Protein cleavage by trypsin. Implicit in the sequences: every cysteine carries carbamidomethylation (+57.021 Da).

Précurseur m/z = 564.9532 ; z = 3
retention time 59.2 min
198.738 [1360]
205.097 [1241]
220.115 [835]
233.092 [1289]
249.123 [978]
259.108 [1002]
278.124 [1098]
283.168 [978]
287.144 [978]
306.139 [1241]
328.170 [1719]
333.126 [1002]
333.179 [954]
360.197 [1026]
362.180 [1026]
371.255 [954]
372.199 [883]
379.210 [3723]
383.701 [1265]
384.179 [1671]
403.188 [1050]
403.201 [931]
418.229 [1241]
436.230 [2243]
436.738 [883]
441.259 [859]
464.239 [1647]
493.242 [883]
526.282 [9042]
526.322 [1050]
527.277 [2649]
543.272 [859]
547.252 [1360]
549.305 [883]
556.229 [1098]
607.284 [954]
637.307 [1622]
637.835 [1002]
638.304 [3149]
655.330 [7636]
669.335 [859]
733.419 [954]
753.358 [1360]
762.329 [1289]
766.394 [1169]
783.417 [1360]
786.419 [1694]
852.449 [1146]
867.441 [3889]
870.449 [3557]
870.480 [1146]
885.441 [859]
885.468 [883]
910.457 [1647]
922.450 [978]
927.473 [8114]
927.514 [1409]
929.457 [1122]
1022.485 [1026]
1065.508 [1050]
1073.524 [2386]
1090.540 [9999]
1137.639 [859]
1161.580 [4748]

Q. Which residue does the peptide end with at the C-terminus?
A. Arginine, symbol R.

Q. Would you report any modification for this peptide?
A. None.

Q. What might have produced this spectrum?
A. SVMTLAYGSKEFGFR
How sure: 99%

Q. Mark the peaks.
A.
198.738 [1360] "unassigned"
205.097 [1241] "int FG"
220.115 [835] "unassigned"
233.092 [1289] "unassigned"
249.123 [978] "unassigned"
259.108 [1002] "unassigned"
278.124 [1098] "unassigned"
283.168 [978] "unassigned"
287.144 [978] "unassigned"
306.139 [1241] "unassigned"
328.170 [1719] "y5++"
333.126 [1002] "unassigned"
333.179 [954] "unassigned"
360.197 [1026] "unassigned"
362.180 [1026] "y3-NH3"
371.255 [954] "unassigned"
372.199 [883] "unassigned"
379.210 [3723] "y3"
383.701 [1265] "y6-NH3++"
384.179 [1671] "unassigned"
403.188 [1050] "unassigned"
403.201 [931] "unassigned"
418.229 [1241] "unassigned"
436.230 [2243] "unassigned"
436.738 [883] "unassigned"
441.259 [859] "unassigned"
464.239 [1647] "y8++"
493.242 [883] "unassigned"
526.282 [9042] "y4"
526.322 [1050] "unassigned"
527.277 [2649] "unassigned"
543.272 [859] "unassigned"
547.252 [1360] "unassigned"
549.305 [883] "unassigned"
556.229 [1098] "unassigned"
607.284 [954] "unassigned"
637.307 [1622] "y5-H2O"
637.835 [1002] "y11++"
638.304 [3149] "y5-NH3"
655.330 [7636] "y5"
669.335 [859] "unassigned"
733.419 [954] "unassigned"
753.358 [1360] "unassigned"
762.329 [1289] "unassigned"
766.394 [1169] "b7"
783.417 [1360] "y6"
786.419 [1694] "unassigned"
852.449 [1146] "y7-H2O"
867.441 [3889] "unassigned"
870.449 [3557] "y7"
870.480 [1146] "unassigned"
885.441 [859] "unassigned"
885.468 [883] "unassigned"
910.457 [1647] "y8-NH3"
922.450 [978] "unassigned"
927.473 [8114] "y8"
927.514 [1409] "unassigned"
929.457 [1122] "unassigned"
1022.485 [1026] "unassigned"
1065.508 [1050] "unassigned"
1073.524 [2386] "y9-NH3"
1090.540 [9999] "y9"
1137.639 [859] "unassigned"
1161.580 [4748] "y10"

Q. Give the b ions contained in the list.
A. b7.

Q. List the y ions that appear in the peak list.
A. y3, y4, y5, y6, y7, y8, y9, y10 and y11.